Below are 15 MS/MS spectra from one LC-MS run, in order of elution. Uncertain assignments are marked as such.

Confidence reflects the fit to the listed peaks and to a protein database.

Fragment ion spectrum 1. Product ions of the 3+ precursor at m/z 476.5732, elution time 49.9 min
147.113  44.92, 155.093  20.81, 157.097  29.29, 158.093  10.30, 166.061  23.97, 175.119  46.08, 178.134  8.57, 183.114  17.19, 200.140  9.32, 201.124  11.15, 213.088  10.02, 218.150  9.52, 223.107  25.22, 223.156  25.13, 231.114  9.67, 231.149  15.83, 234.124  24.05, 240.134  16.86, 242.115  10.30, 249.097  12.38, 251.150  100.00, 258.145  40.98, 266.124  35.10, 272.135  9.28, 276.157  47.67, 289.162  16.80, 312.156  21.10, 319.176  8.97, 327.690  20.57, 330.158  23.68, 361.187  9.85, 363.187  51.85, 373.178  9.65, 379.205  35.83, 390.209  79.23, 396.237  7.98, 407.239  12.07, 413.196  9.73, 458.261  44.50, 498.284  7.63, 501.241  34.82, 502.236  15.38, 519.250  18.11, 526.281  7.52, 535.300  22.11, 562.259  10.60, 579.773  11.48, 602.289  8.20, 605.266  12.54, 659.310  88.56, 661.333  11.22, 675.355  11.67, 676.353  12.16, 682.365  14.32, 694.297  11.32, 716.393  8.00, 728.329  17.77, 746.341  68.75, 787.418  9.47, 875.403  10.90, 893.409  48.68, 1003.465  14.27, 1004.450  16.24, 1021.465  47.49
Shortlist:
* GVLHQFSGT[Dehydrated]ETNR - 85%
* anything else - 15%
Molecular formula: C61H94N20O20 | Theoretical neutral mass: 1426.6953 Da | Error: +1.7 ppm | Explained intensity: 59% | Bond coverage: 11 of 12 | Protein's organism: Rattus norvegicus
Fragment annotation: b2 at 157.097, y1-NH3 at 158.093, y1 at 175.119, internal-T[Dehydrated]E at 213.088, internal-LH-CO at 223.156, internal-LH at 251.150, internal-HQ at 266.124, y2-NH3 at 272.135, y2 at 289.162, y6^2 at 330.158, y3-NH3 at 373.178, internal-LHQ at 379.205, y3 at 390.209, b4 at 407.239, internal-HQF at 413.196, y4-H2O at 501.241, y9-H2O^2 at 502.236, y4 at 519.250, b5 at 535.300, y10^2 at 579.773, y5 at 602.289, y6 at 659.310, b6 at 682.365, y7-H2O at 728.329, y7 at 746.341, y8-H2O at 875.403, y8 at 893.409, y9-H2O at 1003.465, y9-NH3 at 1004.450, y9 at 1021.465

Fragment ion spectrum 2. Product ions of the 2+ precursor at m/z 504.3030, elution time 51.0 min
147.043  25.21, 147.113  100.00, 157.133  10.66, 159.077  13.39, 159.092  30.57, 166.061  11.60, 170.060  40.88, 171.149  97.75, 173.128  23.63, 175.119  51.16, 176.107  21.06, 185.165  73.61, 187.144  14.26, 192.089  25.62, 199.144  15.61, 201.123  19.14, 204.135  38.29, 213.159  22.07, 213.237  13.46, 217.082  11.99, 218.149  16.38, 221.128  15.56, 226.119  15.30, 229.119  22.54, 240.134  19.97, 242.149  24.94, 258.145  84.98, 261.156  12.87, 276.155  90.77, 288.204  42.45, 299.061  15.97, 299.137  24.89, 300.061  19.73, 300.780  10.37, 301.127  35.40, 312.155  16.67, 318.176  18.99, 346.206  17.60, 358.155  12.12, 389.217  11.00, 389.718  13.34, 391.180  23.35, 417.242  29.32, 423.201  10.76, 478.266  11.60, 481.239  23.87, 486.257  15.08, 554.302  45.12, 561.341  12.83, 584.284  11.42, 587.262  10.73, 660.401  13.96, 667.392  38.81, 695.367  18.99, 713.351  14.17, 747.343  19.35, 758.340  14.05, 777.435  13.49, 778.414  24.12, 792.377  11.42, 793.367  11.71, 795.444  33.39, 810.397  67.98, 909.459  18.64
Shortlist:
* VLQLHAGAAK - 99%
Molecular formula: C45H78N14O12 | Theoretical neutral mass: 1006.5924 Da | Error: -0.9 ppm | Explained intensity: 25% | Bond coverage: 7 of 9
Fragment annotation: y1 at 147.113, a2 at 185.165, y2-NH3 at 201.123, b2 at 213.159, y2 at 218.149, y4 at 346.206, y5 at 417.242, y6 at 554.302, y7 at 667.392, y8-NH3 at 778.414, y8 at 795.444

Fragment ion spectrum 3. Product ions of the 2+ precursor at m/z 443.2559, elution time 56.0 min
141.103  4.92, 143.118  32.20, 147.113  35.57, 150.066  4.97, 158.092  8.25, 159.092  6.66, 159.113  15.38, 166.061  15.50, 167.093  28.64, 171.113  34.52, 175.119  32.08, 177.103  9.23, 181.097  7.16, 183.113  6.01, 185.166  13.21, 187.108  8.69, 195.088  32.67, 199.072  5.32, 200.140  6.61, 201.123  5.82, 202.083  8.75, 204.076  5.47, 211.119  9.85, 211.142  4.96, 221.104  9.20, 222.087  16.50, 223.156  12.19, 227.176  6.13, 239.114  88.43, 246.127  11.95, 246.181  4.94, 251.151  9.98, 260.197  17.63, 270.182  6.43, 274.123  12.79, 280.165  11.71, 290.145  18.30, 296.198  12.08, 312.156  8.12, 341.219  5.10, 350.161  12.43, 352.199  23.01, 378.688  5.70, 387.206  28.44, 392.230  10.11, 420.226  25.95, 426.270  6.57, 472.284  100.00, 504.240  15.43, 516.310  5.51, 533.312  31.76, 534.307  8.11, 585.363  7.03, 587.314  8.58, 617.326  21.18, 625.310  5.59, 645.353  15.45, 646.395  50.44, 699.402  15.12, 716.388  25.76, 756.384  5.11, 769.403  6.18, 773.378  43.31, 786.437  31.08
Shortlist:
* VSNLPT[Formyl]VK - 85%
* anything else - 15%
Molecular formula: C39H68N10O13 | Theoretical neutral mass: 884.4967 Da | Error: +0.6 ppm | Explained intensity: 20% | Bond coverage: 6 of 7
Fragment annotation: y1 at 147.113, a2 at 159.113, b2 at 187.108, y2 at 246.181, y4 at 472.284, y5 at 585.363, y6 at 699.402, y7-NH3 at 769.403, y7 at 786.437
Probable second peptide in the scan: THLLC[Carbamidomethyl]LK, 2+, precursor 442.75. Ions: b2 at 239.114, y2 at 260.197, b3 at 352.199, y3 at 420.226, y4 at 533.312, b5 at 625.310, y5 at 646.395

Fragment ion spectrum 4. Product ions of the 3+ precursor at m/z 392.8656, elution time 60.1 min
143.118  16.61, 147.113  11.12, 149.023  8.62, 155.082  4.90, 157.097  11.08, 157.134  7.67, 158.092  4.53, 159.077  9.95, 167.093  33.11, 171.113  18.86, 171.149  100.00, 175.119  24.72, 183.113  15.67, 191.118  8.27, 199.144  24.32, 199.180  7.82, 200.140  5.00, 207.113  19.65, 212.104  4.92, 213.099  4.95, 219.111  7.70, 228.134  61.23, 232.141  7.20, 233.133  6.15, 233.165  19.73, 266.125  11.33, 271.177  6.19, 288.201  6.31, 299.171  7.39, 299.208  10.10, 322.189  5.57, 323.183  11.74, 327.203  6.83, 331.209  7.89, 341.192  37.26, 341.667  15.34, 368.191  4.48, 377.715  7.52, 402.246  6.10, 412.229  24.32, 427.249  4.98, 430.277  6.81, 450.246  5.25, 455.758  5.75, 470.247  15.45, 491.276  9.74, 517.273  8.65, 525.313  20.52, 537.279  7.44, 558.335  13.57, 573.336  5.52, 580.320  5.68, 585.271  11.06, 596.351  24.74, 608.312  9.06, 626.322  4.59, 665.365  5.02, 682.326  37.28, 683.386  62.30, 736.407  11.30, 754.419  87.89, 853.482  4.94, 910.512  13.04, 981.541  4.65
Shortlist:
* LFAYPDTH[Carbamidomethyl]R - 40%
* anything else - 60%
Fragment annotation: y1-NH3 at 158.092, y1 at 175.119, a2 at 233.165, y5^2 at 341.667, y3 at 470.247, y4 at 585.271, y5 at 682.326

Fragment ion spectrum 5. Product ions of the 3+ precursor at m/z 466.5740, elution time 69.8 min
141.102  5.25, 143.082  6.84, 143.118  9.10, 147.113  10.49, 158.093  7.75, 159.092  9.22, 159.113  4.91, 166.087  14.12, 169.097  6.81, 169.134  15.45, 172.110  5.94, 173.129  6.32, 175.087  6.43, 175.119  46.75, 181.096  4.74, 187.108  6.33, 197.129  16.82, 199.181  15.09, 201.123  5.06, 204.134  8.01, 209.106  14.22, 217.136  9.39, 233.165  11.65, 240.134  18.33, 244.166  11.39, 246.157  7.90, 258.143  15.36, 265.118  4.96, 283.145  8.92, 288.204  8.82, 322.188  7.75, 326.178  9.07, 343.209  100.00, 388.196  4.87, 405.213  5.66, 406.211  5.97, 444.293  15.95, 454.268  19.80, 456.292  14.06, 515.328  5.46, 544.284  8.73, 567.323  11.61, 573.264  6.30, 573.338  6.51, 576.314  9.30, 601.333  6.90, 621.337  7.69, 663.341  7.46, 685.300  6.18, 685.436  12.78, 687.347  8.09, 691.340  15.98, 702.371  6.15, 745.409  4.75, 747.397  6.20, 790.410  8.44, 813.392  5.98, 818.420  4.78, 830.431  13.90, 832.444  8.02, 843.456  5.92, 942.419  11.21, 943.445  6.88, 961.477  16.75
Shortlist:
* KEPVFN[Ammonia-loss]DELPAR - 70%
* anything else - 30%
Fragment annotation: y1-NH3 at 158.093, b3-H2O^2 at 169.097, internal-PV-CO at 169.134, y3^2 at 172.110, y1 at 175.119, internal-PV at 197.129, b2-H2O at 240.134, y2 at 246.157, b2 at 258.143, y3-NH3 at 326.178, y3 at 343.209, b4 at 454.268, y4 at 456.292, y5-H2O at 567.323, a5 at 573.338, b5 at 601.333, b8 at 942.419

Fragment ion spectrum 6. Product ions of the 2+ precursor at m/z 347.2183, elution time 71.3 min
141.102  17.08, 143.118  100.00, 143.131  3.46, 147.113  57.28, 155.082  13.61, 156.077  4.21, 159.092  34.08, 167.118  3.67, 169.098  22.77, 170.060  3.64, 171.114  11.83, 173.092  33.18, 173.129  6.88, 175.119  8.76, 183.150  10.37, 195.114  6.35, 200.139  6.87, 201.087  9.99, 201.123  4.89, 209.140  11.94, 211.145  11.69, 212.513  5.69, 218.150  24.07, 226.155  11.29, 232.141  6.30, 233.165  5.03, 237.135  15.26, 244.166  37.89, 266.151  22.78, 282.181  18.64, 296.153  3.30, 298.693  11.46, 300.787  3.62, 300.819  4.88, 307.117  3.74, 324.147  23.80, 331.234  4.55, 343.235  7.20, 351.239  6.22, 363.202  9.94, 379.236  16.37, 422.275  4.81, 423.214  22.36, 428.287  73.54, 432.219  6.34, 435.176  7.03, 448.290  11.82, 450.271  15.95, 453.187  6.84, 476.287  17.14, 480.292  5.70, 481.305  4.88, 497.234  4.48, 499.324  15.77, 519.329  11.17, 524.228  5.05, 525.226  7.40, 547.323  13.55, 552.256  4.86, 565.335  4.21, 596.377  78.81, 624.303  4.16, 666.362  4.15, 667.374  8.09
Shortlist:
* PPAPLAK - 99%
Molecular formula: C33H56N8O8 | Theoretical neutral mass: 692.4221 Da | Error: -0.1 ppm | Explained intensity: 44% | Bond coverage: 6 of 6 | Protein's organism: Rattus norvegicus
Fragment annotation: y1 at 147.113, a2 at 167.118, b2 at 195.114, y2-H2O at 200.139, y2-NH3 at 201.123, y2 at 218.150, b3 at 266.151, internal-APL at 282.181, y6^2 at 298.693, y3 at 331.234, b4 at 363.202, internal-PAPL at 379.236, y4 at 428.287, a5 at 448.290, internal-PAPLA at 450.271, b5 at 476.287, y5 at 499.324, a6 at 519.329, b6 at 547.323, y6 at 596.377

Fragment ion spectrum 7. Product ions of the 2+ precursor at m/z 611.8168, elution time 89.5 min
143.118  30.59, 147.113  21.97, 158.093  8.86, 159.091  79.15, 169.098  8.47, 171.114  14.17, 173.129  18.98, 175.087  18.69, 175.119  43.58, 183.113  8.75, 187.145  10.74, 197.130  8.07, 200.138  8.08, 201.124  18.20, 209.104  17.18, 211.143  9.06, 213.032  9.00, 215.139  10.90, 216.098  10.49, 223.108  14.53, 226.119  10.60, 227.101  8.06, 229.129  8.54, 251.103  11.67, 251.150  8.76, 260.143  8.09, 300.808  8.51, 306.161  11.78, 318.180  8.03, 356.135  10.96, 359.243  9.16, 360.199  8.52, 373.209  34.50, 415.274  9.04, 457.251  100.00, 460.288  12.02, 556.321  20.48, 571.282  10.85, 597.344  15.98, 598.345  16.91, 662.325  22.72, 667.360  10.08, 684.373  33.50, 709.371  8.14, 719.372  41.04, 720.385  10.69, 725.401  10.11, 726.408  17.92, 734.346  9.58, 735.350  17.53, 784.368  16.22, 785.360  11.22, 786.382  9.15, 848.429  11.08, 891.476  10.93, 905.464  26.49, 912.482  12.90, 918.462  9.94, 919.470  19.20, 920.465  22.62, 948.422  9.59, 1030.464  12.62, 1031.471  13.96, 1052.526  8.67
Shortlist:
* GLFWSMKPEK - 98%
Molecular formula: C58H87N13O14S | Theoretical neutral mass: 1221.6216 Da | Error: -2.1 ppm | Explained intensity: 25% | Bond coverage: 5 of 9 | Protein's organism: Rattus norvegicus
Fragment annotation: a2 at 143.118, y1 at 147.113, imm(W) at 159.091, b2 at 171.114, b3 at 318.180, y3 at 373.209, y6 at 719.372, y7 at 905.464, y8 at 1052.526

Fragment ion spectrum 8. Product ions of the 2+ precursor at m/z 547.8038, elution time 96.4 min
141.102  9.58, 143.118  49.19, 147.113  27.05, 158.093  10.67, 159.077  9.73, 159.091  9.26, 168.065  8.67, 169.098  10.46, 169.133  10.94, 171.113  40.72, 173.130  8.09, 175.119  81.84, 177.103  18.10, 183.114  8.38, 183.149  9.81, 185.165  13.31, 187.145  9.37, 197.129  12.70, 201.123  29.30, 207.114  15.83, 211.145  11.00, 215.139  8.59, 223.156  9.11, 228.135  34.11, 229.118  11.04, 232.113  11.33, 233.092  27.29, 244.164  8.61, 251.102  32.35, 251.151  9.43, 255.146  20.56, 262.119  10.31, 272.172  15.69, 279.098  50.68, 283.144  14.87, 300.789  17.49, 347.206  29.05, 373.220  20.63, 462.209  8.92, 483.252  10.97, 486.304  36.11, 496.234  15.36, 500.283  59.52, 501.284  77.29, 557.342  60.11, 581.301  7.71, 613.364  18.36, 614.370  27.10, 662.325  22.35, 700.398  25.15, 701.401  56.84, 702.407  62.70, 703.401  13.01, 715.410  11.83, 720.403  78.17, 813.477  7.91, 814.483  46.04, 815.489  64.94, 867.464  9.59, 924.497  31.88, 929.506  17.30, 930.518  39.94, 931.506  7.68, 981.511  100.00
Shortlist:
* IGGFYALTPR - 99%
Molecular formula: C52H79N13O13 | Theoretical neutral mass: 1093.5920 Da | Error: +0.9 ppm | Explained intensity: 36% | Bond coverage: 9 of 9 | Protein's organism: Rattus norvegicus
Fragment annotation: a2 at 143.118, y1-NH3 at 158.093, b2 at 171.113, y1 at 175.119, b3 at 228.135, y2-NH3 at 255.146, internal-GGF at 262.119, y2 at 272.172, y3 at 373.220, y4 at 486.304, y5 at 557.342, y6 at 720.403, y8 at 924.497, y9 at 981.511

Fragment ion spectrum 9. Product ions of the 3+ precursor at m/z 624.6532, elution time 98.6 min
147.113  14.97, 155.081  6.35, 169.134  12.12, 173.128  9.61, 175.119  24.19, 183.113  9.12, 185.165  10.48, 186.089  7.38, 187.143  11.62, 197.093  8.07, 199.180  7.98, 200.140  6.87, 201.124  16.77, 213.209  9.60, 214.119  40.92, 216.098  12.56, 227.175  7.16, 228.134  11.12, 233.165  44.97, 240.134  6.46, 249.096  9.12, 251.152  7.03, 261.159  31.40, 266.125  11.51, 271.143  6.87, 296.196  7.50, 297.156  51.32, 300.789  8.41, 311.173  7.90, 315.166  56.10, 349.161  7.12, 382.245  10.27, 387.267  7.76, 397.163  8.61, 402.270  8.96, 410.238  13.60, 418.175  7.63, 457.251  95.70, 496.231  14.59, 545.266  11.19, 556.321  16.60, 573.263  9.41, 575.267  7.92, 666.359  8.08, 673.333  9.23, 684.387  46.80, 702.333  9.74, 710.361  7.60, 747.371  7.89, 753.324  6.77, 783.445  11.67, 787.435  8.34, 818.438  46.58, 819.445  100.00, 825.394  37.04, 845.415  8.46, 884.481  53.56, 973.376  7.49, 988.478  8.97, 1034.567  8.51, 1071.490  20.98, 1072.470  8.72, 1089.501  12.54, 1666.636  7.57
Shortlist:
* AH[Carbamidomethyl]MVTLDYTVQVPGAGR - 70%
* [Carbamidomethyl]-AHMVTLDYTVQVPGAGR - 5%
* anything else - 25%
The peaks do not settle the modification site.
Fragment annotation (top candidate): y1 at 175.119, internal-GAG at 186.089, b2 at 266.125, b3 at 397.163, y5 at 457.251, b4 at 496.231, b9^2 at 545.266, y6 at 556.321, y7 at 684.387, b6 at 710.361, y8 at 783.445, b7 at 825.394, y9 at 884.481, b9-H2O at 1071.490, b9 at 1089.501

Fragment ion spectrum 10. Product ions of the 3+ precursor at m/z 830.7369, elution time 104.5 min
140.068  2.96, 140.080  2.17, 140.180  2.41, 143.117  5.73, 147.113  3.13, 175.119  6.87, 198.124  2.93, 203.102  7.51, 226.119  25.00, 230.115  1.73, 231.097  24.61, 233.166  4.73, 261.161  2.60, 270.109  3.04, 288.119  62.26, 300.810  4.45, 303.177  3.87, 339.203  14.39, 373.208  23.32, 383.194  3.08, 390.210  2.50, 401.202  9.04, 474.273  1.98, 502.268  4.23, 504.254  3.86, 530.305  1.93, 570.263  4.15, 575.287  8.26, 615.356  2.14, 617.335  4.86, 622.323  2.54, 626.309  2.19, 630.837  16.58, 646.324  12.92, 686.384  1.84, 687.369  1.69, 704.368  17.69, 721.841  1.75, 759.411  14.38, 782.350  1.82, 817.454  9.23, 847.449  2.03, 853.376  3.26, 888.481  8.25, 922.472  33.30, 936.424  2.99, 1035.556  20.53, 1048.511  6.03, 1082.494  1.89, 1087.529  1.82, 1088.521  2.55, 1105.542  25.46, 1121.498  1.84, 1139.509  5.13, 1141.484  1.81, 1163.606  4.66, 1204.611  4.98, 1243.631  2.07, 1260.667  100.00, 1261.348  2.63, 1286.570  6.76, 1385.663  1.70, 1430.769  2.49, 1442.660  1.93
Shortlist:
* FLH[Carbamidomethyl]DPDATQGFVGC[Carbamidomethyl]ALSSNIQR - 65%
* anything else - 35%
Fragment annotation: y1 at 175.119, a2 at 233.166, b2 at 261.161, internal-DAT-H2O at 270.109, internal-DAT at 288.119, y2 at 303.177, y4 at 530.305, b4 at 570.263, y5 at 617.335, y6 at 704.368, b13^2 at 721.841, b6 at 782.350, y7 at 817.454, b7 at 853.376, y8 at 888.481, b8-H2O at 936.424, y9 at 1048.511, b9 at 1082.494, y10-H2O at 1087.529, y10-NH3 at 1088.521, y10 at 1105.542, b10-H2O at 1121.498, b10 at 1139.509, y11 at 1204.611, b11 at 1286.570, b12 at 1385.663, b13 at 1442.660

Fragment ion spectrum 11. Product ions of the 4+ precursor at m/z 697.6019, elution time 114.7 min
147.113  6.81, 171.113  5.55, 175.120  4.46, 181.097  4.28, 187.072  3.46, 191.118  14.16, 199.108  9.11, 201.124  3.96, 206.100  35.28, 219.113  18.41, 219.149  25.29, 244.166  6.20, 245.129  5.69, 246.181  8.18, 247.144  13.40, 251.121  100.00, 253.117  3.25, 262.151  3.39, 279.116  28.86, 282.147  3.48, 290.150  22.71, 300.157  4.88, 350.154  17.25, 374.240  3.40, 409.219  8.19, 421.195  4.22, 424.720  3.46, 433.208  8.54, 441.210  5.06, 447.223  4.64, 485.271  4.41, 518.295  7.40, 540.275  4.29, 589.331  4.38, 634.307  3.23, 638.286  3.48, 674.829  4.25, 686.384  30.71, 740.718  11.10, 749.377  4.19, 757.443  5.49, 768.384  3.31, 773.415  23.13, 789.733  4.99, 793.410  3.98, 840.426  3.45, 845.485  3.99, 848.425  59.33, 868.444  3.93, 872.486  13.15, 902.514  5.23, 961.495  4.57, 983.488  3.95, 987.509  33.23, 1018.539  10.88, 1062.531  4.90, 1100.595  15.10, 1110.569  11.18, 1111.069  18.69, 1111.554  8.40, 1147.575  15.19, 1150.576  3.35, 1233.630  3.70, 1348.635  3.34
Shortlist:
* MFAAFPTTK[Carbamidomethyl]TYFSHIDVSPGSAQVK - 50%
* MFAAFPTTKTYFSH[Carbamidomethyl]IDVSPGSAQVK - 20%
* anything else - 30%
The peaks do not settle the modification site.
Fragment annotation (top candidate): y1 at 147.113, internal-PT-CO at 171.113, internal-PT-H2O at 181.097, internal-FA-CO at 191.118, internal-PT at 199.108, internal-FA at 219.113, internal-FP at 245.129, y2 at 246.181, a2 at 251.121, b2 at 279.116, internal-PTT-H2O at 282.147, internal-FAA at 290.150, internal-PTT at 300.157, b3 at 350.154, y3 at 374.240, b4 at 421.195, internal-PGSAQ at 441.210, internal-FPTT at 447.223, internal-PTTK[Carbamidomethyl] at 485.271, internal-PGSAQV at 540.275, y6 at 589.331, y7 at 686.384, y20^3 at 740.718, y8 at 773.415, y21^3 at 789.733, y16^2 at 868.444, y9 at 872.486, y10 at 987.509, y11 at 1100.595, y20^2 at 1110.569, y20^2+i at 1111.069

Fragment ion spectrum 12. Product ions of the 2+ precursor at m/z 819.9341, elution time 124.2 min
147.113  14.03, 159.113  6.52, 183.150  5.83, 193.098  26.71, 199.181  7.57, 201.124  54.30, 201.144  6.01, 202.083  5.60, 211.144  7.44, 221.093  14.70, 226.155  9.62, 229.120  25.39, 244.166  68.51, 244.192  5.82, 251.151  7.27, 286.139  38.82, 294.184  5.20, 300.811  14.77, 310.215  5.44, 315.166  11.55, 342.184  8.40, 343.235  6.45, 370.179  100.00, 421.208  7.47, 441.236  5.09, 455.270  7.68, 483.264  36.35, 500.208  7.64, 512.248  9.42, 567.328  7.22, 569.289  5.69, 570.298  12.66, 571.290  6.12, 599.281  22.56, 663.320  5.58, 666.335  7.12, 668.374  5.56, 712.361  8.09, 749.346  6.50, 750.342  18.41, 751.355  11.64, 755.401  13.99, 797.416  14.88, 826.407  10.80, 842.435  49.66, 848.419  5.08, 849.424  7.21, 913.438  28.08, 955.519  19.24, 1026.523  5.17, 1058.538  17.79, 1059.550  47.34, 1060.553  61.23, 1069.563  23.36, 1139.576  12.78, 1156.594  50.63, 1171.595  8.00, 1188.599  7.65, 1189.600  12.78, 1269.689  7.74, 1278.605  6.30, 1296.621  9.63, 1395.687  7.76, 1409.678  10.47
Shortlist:
* C[Pyro-carbamidomethyl]ILLSNLSSTSHVPK - 70%
* anything else - 30%
Fragment annotation: y1 at 147.113, internal-LS at 201.124, internal-SN at 202.083, y2-H2O at 226.155, y2 at 244.166, internal-LSN at 315.166, a3 at 342.184, y3 at 343.235, b3 at 370.179, a4 at 455.270, b4 at 483.264, y5 at 567.328, b5 at 570.298, b6-H2O at 666.335, y6 at 668.374, y7 at 755.401, b7 at 797.416, y8 at 842.435, y9 at 955.519, y10 at 1069.563, y11-NH3 at 1139.576, y11 at 1156.594, y12 at 1269.689, b12-H2O at 1278.605, b12 at 1296.621, b13 at 1395.687

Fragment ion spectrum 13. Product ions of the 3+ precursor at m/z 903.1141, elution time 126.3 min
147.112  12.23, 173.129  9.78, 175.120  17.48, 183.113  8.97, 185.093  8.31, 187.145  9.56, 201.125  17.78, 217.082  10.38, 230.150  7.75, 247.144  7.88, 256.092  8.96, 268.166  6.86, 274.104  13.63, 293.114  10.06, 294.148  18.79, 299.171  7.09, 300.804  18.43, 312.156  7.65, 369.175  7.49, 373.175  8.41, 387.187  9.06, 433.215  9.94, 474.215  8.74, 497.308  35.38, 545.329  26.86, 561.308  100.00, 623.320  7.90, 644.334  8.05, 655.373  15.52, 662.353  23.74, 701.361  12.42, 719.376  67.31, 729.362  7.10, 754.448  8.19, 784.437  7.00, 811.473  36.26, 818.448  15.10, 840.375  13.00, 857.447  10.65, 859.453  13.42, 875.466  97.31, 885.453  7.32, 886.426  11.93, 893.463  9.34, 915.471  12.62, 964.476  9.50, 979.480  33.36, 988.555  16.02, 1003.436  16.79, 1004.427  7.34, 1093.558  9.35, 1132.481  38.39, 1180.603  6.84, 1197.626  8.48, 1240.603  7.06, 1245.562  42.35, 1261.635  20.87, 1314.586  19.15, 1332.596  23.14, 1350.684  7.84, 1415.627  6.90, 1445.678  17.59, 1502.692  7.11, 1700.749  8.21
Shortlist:
* KLYSMGC[Carbamidomethyl]YEISLGDTIGVGTPGLM[Oxidation]K with an M+1 precursor - 95%
Molecular formula: C118H192N28O38S3 | Theoretical neutral mass: 2705.3114 Da | Explained intensity: 72% | Bond coverage: 16 of 24 | Protein's organism: Rattus norvegicus
Fragment annotation: y1 at 147.112, internal-IS-CO at 173.129, internal-IS-H2O at 183.113, internal-IS at 201.125, internal-DT at 217.082, y2-CH4SO at 230.150, internal-GDT-H2O at 256.092, internal-PGL at 268.166, internal-GDT at 274.104, internal-YE at 293.114, y2 at 294.148, internal-LGDT at 387.187, y5-CH4SO at 497.308, y5 at 561.308, b5 at 623.320, y7-CH4SO at 655.373, y6 at 662.353, y7-H2O at 701.361, y7 at 719.376, y8-CH4SO at 754.448, y9-CH4SO at 811.473, y8 at 818.448, b7 at 840.375, y9-H2O at 857.447, y9 at 875.466, y10 at 988.555, b8 at 1003.436, b9 at 1132.481, b10 at 1245.562, y13 at 1261.635, b11-H2O at 1314.586, b11 at 1332.596, b12 at 1445.678, b13 at 1502.692, b15-H2O at 1700.749

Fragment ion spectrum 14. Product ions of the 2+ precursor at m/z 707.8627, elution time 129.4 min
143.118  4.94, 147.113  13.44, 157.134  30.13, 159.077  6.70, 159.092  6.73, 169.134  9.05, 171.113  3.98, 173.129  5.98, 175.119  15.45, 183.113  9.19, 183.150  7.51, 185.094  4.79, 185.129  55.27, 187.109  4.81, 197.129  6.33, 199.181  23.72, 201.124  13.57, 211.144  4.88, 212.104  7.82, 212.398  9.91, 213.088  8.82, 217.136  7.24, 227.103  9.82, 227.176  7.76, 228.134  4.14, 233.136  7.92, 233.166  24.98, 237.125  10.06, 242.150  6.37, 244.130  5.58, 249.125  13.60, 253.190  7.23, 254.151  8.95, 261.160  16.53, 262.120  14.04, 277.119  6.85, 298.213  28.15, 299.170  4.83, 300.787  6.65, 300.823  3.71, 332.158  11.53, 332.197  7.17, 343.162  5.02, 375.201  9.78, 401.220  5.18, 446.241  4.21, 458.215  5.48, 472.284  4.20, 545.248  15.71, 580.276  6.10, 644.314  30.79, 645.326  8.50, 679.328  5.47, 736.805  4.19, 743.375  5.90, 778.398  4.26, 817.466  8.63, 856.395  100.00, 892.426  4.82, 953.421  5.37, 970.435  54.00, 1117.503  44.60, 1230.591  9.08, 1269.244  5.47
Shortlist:
* LALFNPDVSWD[Dehydrated]R - 85%
* anything else - 15%
Molecular formula: C66H95N17O18 | Theoretical neutral mass: 1413.7041 Da | Error: +4.8 ppm | Explained intensity: 62% | Bond coverage: 8 of 11
Fragment annotation: a2 at 157.134, imm(W) at 159.092, y1 at 175.119, internal-PD-CO at 185.094, b2 at 185.129, internal-VS at 187.109, internal-NP at 212.104, internal-PD at 213.088, internal-LF-CO at 233.166, internal-LF at 261.160, internal-FN at 262.120, b3 at 298.213, internal-ALF at 332.197, internal-LFN at 375.201, internal-ALFN at 446.241, y3 at 458.215, y4 at 545.248, y5 at 644.314, y7 at 856.395, y8-NH3 at 953.421, y8 at 970.435, y9 at 1117.503, y10 at 1230.591

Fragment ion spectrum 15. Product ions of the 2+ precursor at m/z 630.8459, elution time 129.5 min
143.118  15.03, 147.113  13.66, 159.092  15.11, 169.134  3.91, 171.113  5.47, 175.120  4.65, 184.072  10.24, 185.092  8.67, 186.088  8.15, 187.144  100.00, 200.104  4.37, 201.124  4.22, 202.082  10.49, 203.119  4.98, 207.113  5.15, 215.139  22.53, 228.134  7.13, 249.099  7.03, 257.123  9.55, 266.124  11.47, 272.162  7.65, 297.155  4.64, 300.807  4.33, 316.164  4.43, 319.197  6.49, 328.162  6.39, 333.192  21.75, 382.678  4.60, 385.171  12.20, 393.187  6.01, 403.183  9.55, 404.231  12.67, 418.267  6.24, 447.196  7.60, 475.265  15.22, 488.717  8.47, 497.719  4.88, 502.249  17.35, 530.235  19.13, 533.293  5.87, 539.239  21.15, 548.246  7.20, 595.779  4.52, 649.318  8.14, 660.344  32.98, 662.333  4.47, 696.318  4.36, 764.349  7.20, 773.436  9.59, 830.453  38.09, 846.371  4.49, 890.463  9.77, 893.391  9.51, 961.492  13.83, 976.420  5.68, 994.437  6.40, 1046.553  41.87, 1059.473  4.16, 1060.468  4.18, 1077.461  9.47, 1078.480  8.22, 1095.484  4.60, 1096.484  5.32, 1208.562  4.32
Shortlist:
* TLGVD[Dehydrated]FIDVATK - 80%
* anything else - 20%
Fragment annotation: y1 at 147.113, a2 at 187.144, b2 at 215.139, b3 at 272.162, y3 at 319.197, y4 at 418.267, y5 at 533.293, y8 at 890.463, y10 at 1046.553

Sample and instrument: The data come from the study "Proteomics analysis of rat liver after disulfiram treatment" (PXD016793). The biological source of the sample is Rattus norvegicus. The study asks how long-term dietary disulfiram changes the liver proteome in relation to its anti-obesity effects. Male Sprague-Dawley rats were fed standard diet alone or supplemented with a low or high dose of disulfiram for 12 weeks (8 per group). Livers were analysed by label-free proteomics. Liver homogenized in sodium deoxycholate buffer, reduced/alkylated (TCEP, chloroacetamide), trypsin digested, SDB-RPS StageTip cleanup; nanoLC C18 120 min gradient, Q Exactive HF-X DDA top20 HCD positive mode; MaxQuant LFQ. Experimental condition: strain: Sprague-Dawley; material: liver; treatment: none (standard diet alone); dose: 0 mg/kg body weight; medium: standard diet; time: 12 weeks. Digestion enzyme: trypsin. For these spectra the fragmentation method was HCD.